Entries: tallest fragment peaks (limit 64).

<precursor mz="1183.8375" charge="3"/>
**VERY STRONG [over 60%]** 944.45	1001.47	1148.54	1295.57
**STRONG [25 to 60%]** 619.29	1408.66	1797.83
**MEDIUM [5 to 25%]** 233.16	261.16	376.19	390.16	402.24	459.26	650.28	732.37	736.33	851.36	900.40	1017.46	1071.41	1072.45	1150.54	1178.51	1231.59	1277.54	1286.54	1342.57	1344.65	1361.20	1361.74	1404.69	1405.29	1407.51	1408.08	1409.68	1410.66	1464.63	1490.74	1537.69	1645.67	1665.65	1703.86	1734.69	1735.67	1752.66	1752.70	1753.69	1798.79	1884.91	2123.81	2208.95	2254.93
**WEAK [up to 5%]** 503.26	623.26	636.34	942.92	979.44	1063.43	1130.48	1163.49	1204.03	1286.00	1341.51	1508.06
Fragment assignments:
y4	402.24
y5	459.26
y6	619.29
y7	732.37
y9	944.45
y10	1001.47
y11	1148.54
y12	1295.57
y13	1408.66
y14	1537.69
y16	1797.83
y17++	942.92
b2	261.16
b3	376.19
b6	736.33
b7	851.36
b14	1665.65
b15	1752.70
b18++	1071.41
b19	2254.93
y13-CH4SO	1344.65
y23-NH3++	1277.54
b9-NH3	1063.43
b15-H2O	1734.69
b15-NH3	1735.67
b18-H2O	2123.81
a2	233.16
int PYE	390.16
int PYEIM[+15.9949]	650.28
Ranking: {"LFDC[+57.0215]SLDQTDM[+15.9949]HGESPYEIM[+15.9949]FGPDIC[+57.0215]GPGTK": 0.99}
Mods: carbamidomethylation on C4, oxidation on M11, oxidation on M20 and carbamidomethylation on C26 | Molecular formula: C151H225N37O54S4 | Error: +0.7 ppm | Intensity explained: 71% | Bond coverage: 16 of 30 | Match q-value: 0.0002 | Protein's organism: Drosophila melanogaster | Measured neutral mass: 3548.491 Da | Stretches of unproven order: L1-F2, C4-L6, Q8-E14, P16-Y17, P23-D24, P28-K31

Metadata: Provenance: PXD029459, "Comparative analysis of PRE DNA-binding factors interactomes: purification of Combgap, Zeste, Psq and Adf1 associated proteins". The sample material stems from Drosophila melanogaster. Conditions of this sample: strain: S2 cells; material: nuclear extract; extract: immunoprecipitation eluate. Digestion: trypsin. Note that the instrument was Orbitrap Fusion Lumos.